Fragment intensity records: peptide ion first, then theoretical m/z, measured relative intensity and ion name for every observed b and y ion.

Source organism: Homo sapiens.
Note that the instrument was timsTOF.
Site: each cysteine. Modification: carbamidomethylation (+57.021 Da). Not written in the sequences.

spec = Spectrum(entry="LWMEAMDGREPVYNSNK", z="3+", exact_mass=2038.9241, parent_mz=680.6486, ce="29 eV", mz_values=[261.1557, 300.1707, 348.1877, 431.2112, 560.2537, 582.2938, 610.2654, 625.2940, 631.2908, 639.8073, 705.3275, 724.3624, 740.8461, 805.3674, 821.4152, 870.8876, 963.9273, 1106.5588], intensity_values=[36, 37, 22, 41, 21, 21, 44, 43, 23, 39, 46, 31, 19, 42, 21, 100, 25, 24], label=["y2", "b2", "y3", "b3", "b4", "y10^2", "b10^2", "y5", "b5", "y11^2", "y12^2", "y6", "y13^2", "y14^2", "y7", "y15^2", "y16^2", "y9"])

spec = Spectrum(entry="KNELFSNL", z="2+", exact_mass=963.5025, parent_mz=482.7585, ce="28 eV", mz_values=[243.1452, 246.1448, 333.1768, 372.1878, 480.2453, 485.2718, 632.3402, 719.3723, 833.4152, 836.4149], intensity_values=[21, 37, 20, 15, 12, 100, 55, 54, 37, 18], label=["b2", "y2", "y3", "b3", "y4", "b4", "b5", "b6", "b7", "y7"])

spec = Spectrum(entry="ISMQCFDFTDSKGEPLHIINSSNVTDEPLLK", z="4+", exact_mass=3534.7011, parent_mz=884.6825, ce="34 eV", mz_values=[470.3337, 620.2531, 714.4033, 815.4509, 914.5193, 945.5202, 1115.5942, 1203.6292, 1316.6692, 1429.7533], intensity_values=[69, 33, 50, 42, 97, 100, 37, 45, 49, 67], label=["y4", "b5", "y6", "y7", "y8", "y17^2", "y10", "y22^2", "y12", "y13"])